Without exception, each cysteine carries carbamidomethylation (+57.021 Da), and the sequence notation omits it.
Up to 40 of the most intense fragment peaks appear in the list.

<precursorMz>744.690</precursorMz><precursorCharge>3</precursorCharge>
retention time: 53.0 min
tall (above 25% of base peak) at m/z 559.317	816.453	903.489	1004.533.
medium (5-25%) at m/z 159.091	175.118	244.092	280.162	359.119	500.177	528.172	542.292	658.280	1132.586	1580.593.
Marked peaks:
m/z 175.118: y1
m/z 559.317: y5
m/z 280.162: y5++
m/z 816.453: y8
m/z 903.489: y9
m/z 1004.533: y10
m/z 1132.586: y11
m/z 244.092: b2
m/z 359.119: b3
m/z 658.280: b5
m/z 542.292: y5-NH3
m/z 528.172: b4-NH3
m/z 159.091: imm W
Plausible peptides:
- QDDWLDQQAQTSASVPTSVR 0.90
Modified residues: none; Share of listed intensity explained: 93%; Bonds covered: 9 of 19; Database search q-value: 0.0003; Protein: Sex hormone-binding globulin (SHBG, F6PWN7); Protein positions: 219-238; Precursor neutral mass: 2231.048 Da

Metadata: The analysed material came from Bos taurus. Cells incubated 12 h in RPMI with 20% EV-depleted FCS; EV isolated from supernatant by ultracentrifugation, trypsin-digested; nanoLC-MS/MS on Q Exactive HF with Ultimate 3000; label-free quantification in Progenesis QI, Mascot search. Conditions of this sample: strain: TBL20 (BL20 infected with Theileria annulata Hissar); material: extracellular vesicles from culture supernatant; treatment: Theileria annulata infection; time: 12 hours conditioning; medium: RPMI with 20% EV-depleted fetal calf serum; extract: ultracentrifugation EV pellet, tryptic digest. Protein cleavage by trypsin.